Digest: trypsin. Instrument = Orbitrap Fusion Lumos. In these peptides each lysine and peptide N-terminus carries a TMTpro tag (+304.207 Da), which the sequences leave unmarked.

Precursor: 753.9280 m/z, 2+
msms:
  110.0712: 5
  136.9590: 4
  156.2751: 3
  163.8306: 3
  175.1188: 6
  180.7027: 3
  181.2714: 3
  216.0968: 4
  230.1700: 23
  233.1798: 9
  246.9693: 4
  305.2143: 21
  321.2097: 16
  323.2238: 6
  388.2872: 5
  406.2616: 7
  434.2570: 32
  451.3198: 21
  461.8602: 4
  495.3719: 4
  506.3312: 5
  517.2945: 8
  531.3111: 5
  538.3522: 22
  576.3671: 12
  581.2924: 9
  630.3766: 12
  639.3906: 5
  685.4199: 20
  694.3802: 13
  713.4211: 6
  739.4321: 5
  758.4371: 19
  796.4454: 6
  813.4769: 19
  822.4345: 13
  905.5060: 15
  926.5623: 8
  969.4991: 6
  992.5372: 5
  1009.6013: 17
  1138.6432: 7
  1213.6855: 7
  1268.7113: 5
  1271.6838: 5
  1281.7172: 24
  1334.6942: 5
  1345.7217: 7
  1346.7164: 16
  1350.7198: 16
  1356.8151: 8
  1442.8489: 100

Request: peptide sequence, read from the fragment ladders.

The neutral mass of the precursor (m/z 753.9280, 2+) is 1505.841 Da.

y series, read from the C-terminus, beginning at water plus a proton (19.018):
y1 451.3198: +432.3020 = K(+304.21)
y2 538.3522: +87.0324 = S
y3 685.4199: +147.0677 = F
y4 813.4769: +128.0570 = Q
y5 926.5623: +113.0854 = L/I
The last y ion falls 580.29 short of MH+, which corresponds to possibly E + M(+15.99), after taking off the terminal +304.21

Reading from the N-terminal end, the b series starts at a proton (1.007):
b1 434.2570: +433.2497 = E with the terminal +304.21
b2 581.2924: +147.0354 = M(+15.99)
b3 694.3802: +113.0878 = L/I
b4 822.4345: +128.0543 = Q
b5 969.4991: +147.0646 = F
Delta (MH+ - H2O - last b): 519.34 = possibly K(+304.21) + S

The matched peptide reads EM[Oxidation]IQFSK and has a calculated mass of 1505.841 Da. These steps cannot tell L from I.

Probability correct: 0.99
Fragment annotation: b1 = 434.26, y2 = 538.35, y1 = 451.32, cleaved tag = 305.21, y3 = 685.42, y4 = 813.48, b4-CH4SO = 758.44, y6-CH4SO = 1009.60, b5-CH4SO = 905.51, b4 = 822.43, b3 = 694.38, b3-CH4SO = 630.38, b2 = 581.29, b2-CH4SO = 517.29, y5 = 926.56, a1 = 406.26, b5 = 969.50, y4-NH3 = 796.45, b6-CH4SO = 992.54